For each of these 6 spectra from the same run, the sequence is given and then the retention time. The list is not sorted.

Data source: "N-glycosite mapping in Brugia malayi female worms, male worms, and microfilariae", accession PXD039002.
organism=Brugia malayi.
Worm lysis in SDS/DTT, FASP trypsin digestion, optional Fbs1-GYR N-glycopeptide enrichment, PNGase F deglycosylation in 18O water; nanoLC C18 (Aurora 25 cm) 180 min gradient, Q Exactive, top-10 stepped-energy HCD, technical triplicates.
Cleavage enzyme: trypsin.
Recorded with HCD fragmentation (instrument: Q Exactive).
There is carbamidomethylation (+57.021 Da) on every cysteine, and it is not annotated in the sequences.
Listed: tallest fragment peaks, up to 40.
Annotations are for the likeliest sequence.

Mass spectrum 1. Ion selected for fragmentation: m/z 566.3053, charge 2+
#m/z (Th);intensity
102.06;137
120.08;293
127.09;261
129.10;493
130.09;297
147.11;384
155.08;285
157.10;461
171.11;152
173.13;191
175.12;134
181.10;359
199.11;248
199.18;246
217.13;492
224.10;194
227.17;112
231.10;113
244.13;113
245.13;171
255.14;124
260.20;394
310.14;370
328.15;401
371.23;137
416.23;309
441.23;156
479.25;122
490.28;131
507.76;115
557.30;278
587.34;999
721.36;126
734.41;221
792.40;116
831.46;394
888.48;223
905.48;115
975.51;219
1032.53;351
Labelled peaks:
- y1+, 147.11
- y2+, 260.20
- y4+, 490.28
- y5+, 587.34
- y6+, 734.41
- y7+, 831.46
- y7++, 416.23
- y8+, 888.48
- y9+, 975.51
- y10+, 1032.53
- b2+, 157.10
- b3+, 244.13
- y1-NH3+, 130.09
- y3-H2O+, 371.23
- y9-H2O++, 479.25
- y10-H2O++, 507.76
- a2+, 129.10
- precursor-H2O++, 557.30
- GP-CO internal, 127.09
- GP internal, 155.08
- PT-CO internal, 171.11
- PT-H2O internal, 181.10
- PT internal, 199.11
- PF-CO internal, 217.13
- TE internal, 231.10
- PF internal, 245.13
- PTE-H2O internal, 310.14
- PTE internal, 328.15
- PTEL internal, 441.23
- imm(E), 102.06
- imm(F), 120.08
Proposed sequence: VGSGPFPTELK - very strong, 99%
Recorded at 55.1 min

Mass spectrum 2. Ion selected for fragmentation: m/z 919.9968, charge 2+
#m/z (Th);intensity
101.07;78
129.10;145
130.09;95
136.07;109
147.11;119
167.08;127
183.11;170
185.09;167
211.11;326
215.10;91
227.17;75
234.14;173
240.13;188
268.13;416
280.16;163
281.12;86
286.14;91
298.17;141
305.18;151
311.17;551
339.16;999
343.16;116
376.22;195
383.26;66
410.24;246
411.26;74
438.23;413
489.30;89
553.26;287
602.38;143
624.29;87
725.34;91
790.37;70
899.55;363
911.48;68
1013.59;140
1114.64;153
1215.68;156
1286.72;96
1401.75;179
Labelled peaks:
- y1+, 147.11
- y2+, 234.14
- y3+, 305.18
- y4+, 376.22
- y5+, 489.30
- y6+, 602.38
- y9+, 899.55
- y10+, 1013.59
- y11+, 1114.64
- y12+, 1215.68
- y13+, 1286.72
- y14+, 1401.75
- b2+, 211.11
- b3+, 268.13
- b4+, 339.16
- b5+, 438.23
- b6+, 553.26
- b7+, 624.29
- b8+, 725.34
- y1-H2O+, 129.10
- y1-NH3+, 130.09
- a2+, 183.11
- a3+, 240.13
- a4+, 311.17
- a5+, 410.24
- precursor-NH3++, 911.48
- PS-H2O internal, 167.08
- PS internal, 185.09
- VD internal, 215.10
- IL internal, 227.17
- PSI-H2O internal, 280.16
- AVD internal, 286.14
- PSI internal, 298.17
- GAVD internal, 343.16
- PSIL internal, 411.26
- imm(Q), 101.07
Proposed sequence: [Gln->pyro-Glu]-QVGAVDATTNPSILLAASK - very strong, 99%
Recorded at 99.8 min

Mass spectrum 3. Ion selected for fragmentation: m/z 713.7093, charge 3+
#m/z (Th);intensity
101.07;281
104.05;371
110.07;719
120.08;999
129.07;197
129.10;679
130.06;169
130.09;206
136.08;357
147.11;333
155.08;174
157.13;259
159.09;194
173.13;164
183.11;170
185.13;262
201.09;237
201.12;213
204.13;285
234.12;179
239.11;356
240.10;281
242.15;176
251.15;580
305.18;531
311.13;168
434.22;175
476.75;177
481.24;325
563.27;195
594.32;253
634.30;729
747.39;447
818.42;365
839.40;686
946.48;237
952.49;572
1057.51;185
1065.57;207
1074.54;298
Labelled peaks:
- y1+, 147.11
- y2+, 204.13
- y3+, 305.18
- y4+, 434.22
- y5+, 563.27
- y6+, 634.30
- y7+, 747.39
- y8+, 818.42
- y9+, 946.48
- y10+, 1074.54
- b2+, 251.15
- b4+, 481.24
- b5+, 594.32
- b7+, 839.40
- b8+, 952.49
- b8++, 476.75
- b9+, 1065.57
- y1-H2O+, 129.10
- y1-NH3+, 130.09
- y10-NH3+, 1057.51
- AI-CO internal, 157.13
- AI internal, 185.13
- AE internal, 201.09
- HT internal, 239.11
- LQ internal, 242.15
- imm(Q), 101.07
- imm(M), 104.05
- imm(H), 110.07
Proposed sequence: LHTEIMNLLQQAIAEETGK - very strong, 99%
Recorded at 158.0 min

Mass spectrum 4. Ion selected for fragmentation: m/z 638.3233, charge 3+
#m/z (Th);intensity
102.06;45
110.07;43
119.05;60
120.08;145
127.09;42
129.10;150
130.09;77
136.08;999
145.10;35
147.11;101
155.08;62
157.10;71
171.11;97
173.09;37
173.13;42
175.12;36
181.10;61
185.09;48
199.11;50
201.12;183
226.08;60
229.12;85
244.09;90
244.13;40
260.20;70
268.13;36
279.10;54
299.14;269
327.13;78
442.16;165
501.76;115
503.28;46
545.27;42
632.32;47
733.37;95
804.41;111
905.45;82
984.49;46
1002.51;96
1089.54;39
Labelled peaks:
- y1+, 147.11
- y2+, 260.20
- y4+, 503.28
- y5+, 632.32
- y6+, 733.37
- y7+, 804.41
- y8+, 905.45
- y9+, 1002.51
- y9++, 501.76
- y10+, 1089.54
- y10++, 545.27
- b2+, 327.13
- b3+, 442.16
- y1-H2O+, 129.10
- y1-NH3+, 130.09
- y9-H2O+, 984.49
- a2+, 299.14
- TA-CO internal, 145.10
- TA-H2O internal, 155.08
- GV internal, 157.10
- LG internal, 171.11
- TA internal, 173.09
- PT-H2O internal, 181.10
- SP internal, 185.09
- PT internal, 199.11
- DI-CO internal, 201.12
- EN-H2O internal, 226.08
- DI internal, 229.12
- EN internal, 244.09
- GVS internal, 244.13
- YD internal, 279.10
- imm(E), 102.06
- imm(Y), 136.08
Proposed sequence: YYDILGVSPTATENELK - very strong, 99%
Recorded at 91.0 min

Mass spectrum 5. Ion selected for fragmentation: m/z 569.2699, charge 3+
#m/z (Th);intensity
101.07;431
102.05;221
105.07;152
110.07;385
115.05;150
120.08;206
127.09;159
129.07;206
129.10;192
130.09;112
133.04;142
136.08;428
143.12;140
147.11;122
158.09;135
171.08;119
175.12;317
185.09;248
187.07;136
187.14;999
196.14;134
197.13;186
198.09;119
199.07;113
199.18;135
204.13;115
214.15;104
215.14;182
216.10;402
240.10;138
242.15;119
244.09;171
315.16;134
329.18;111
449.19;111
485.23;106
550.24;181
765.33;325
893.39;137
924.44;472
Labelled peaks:
- y1+, 175.12
- y3+, 449.19
- y4+, 550.24
- y6+, 765.33
- y7+, 893.39
- b2+, 115.05
- b3+, 244.09
- b5+, 485.23
- y1-NH3+, 158.09
- b9-NH3+, 924.44
- a3+, 216.10
- QIS internal, 329.18
- imm(Q), 101.07
- imm(E), 102.05
- imm(C(cam)), 133.04
Proposed sequence: GGEQISQIQSQTNCR - very strong, 99%
Recorded at 37.2 min

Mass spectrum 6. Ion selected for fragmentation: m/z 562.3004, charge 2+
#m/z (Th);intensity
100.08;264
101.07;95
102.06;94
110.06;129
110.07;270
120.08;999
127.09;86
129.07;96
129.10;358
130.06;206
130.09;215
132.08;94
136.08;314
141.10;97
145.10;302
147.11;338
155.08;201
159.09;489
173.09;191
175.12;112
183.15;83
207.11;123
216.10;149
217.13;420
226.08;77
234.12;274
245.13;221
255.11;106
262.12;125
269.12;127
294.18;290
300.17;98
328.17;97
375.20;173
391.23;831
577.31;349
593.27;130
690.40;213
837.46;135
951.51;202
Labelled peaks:
- y1+, 147.11
- y2+, 294.18
- y3+, 391.23
- y4+, 577.31
- y5+, 690.40
- y6+, 837.46
- y7+, 951.51
- b2+, 173.09
- y1-H2O+, 129.10
- y1-NH3+, 130.09
- b2-H2O+, 155.08
- b3-H2O+, 269.12
- a2+, 145.10
- TN internal, 216.10
- PF-CO internal, 217.13
- NF-CO internal, 234.12
- PF internal, 245.13
- NF internal, 262.12
- LW internal, 300.17
- NFL internal, 375.20
- imm(F), 120.08
- imm(W), 159.09
Proposed sequence: ATNFLWPFK - very strong, 99%
Recorded at 117.6 min